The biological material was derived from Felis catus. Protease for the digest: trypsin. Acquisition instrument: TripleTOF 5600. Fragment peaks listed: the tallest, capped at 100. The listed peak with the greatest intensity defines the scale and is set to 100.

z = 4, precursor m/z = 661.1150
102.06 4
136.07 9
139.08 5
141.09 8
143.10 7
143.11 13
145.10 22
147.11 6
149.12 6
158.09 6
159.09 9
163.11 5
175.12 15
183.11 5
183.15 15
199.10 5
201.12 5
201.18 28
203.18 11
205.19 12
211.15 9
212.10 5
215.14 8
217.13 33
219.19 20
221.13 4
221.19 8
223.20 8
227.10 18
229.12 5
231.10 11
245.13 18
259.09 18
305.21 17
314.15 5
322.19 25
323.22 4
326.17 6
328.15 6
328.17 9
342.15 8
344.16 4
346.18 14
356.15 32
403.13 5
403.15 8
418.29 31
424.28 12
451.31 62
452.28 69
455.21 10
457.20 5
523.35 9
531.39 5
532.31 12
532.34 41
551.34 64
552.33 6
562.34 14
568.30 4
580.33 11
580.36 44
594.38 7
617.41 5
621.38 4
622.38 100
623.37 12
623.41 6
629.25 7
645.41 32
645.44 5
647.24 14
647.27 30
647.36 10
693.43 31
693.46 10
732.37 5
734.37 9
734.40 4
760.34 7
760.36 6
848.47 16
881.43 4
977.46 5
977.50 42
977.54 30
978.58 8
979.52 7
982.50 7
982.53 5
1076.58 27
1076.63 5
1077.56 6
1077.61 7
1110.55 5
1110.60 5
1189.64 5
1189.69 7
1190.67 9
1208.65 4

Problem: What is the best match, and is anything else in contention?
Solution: [+304.2054]-FVAPEEVLPFTEGDILEK[+304.2054]
Est. probability: 99%

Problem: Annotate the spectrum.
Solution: b3 at 622.38; b1 at 452.28; b2 at 551.34; y1 at 451.31; y2 at 580.36; y3 at 693.43; b6 at 977.54; b7 at 1076.58; cleaved tag at 305.21; b5 at 848.47; y2-H2O at 562.34; a1 at 424.28; y8-H2O at 1190.67; a2 at 523.35; y6 at 978.58; b8 at 1189.69; a3 at 594.38; y8 at 1208.65

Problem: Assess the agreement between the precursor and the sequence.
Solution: The calculated m/z comes out at 661.1201, for an error of -7.7 ppm.